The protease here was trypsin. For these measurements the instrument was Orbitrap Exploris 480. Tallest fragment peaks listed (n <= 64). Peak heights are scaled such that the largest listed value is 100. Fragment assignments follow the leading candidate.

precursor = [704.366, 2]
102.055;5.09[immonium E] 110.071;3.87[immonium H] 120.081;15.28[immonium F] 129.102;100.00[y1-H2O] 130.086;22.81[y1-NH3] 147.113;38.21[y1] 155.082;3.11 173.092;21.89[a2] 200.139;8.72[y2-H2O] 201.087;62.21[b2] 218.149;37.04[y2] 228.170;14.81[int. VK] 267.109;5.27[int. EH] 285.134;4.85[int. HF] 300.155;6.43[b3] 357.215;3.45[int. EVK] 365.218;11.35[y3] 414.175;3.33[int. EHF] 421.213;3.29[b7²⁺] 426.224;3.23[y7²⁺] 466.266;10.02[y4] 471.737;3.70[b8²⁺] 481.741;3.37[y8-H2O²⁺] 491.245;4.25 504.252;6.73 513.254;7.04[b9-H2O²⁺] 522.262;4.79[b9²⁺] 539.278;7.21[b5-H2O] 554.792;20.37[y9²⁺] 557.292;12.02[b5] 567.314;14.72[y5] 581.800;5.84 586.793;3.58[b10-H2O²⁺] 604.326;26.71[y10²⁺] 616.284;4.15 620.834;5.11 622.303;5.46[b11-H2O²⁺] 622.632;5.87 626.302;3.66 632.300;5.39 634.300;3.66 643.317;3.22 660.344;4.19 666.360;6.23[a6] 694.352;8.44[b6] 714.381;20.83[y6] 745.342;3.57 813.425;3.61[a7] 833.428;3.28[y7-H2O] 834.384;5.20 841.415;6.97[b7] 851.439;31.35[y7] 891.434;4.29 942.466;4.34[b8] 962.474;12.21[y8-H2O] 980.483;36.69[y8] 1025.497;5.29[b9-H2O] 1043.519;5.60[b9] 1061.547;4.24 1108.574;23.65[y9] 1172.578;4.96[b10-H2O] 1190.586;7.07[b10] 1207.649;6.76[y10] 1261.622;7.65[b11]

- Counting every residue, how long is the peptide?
  A total of 12 residues.

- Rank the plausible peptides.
  AEVKEHFTTFAK
Posterior probability: 99%
Other contenders: nothing close

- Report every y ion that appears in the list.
  y1, y2, y3, y4, y5, y6, y7, y8, y9 and y10.

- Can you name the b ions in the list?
  b2, b3, b5, b6, b7, b8, b9, b10 and b11.

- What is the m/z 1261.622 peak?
  Identity of m/z 1261.622: b11 - the first 11 residues (AEVKEHFTTFA), charge 1+.